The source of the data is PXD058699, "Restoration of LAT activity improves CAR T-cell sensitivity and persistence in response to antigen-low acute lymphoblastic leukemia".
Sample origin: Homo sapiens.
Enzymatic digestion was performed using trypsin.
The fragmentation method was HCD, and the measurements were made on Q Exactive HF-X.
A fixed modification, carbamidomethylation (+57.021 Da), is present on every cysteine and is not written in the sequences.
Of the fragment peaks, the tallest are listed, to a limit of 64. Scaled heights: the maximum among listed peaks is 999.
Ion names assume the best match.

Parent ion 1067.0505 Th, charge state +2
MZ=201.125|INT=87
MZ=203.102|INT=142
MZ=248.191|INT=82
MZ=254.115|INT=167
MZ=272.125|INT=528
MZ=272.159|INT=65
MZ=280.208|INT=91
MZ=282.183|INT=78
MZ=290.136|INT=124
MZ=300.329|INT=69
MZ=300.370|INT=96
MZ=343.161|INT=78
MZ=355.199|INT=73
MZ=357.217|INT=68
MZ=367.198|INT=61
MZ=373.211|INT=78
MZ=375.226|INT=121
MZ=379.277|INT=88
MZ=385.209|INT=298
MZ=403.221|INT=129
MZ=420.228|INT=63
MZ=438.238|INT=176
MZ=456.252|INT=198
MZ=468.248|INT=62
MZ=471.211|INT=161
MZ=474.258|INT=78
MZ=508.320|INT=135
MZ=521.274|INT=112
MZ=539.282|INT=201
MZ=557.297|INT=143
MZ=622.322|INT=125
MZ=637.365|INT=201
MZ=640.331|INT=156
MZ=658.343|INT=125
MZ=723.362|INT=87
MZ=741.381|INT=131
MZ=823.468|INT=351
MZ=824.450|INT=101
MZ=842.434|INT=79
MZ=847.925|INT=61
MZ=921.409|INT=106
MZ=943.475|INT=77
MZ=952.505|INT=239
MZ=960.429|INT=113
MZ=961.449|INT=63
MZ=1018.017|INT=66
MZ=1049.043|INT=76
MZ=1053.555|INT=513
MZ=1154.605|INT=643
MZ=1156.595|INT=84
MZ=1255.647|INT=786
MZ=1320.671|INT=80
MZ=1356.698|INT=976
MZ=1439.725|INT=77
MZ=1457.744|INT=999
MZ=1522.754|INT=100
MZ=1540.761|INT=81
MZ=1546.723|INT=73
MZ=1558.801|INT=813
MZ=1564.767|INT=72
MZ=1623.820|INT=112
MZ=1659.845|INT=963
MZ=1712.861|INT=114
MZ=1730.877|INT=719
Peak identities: 201.13 internal SI, 203.10 b2, 272.13 b3-H2O, 272.16 internal SIA, 280.21 y2, 290.14 b3, 373.21 internal TSIA, 375.23 a4, 379.28 y3, 385.21 b4-H2O, 403.22 b4, 456.25 b5-H2O, 474.26 b5, 508.32 y4, 557.30 b6-H2O, 637.37 y5, 658.34 b7-H2O, 823.47 y7, 952.51 y8, 1053.56 y9, 1154.61 y10, 1255.65 y11, 1356.70 y12, 1439.73 y13-H2O, 1457.74 y13, 1558.80 y14, 1659.85 y15, 1712.86 y16-H2O, 1730.88 y16
What it could be: {"TTSIATTTTTTTESVEEVVR[+6.0201]": "99%"}
Mods: a heavy SILAC label on R20 | Calculated monoisotopic mass: 2132.0792 Da | Explained intensity: 74% | Bond coverage: 16 of 19 | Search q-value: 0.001 | Taxon: Homo sapiens | Observed mass: 2132.086 Da | Residues whose order the peaks leave open: S14-V15, V19-R20